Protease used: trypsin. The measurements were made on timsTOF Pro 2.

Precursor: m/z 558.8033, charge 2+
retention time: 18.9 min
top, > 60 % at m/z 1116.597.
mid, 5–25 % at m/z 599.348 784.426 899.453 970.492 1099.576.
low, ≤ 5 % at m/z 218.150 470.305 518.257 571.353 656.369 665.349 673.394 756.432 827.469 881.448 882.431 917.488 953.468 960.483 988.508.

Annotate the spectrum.
218.150 y2, 518.257 y5, 960.483 y9, 470.305 b4, 599.348 b5, 656.369 b6, 784.426 b7, 899.453 b8, 970.492 b9, 881.448 b8-H2O, 882.431 b8-NH3, 953.468 b9-NH3, 571.353 a5, 756.432 a7, 1116.597 parent

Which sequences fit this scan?
RSLLEGQDAK, high, 99%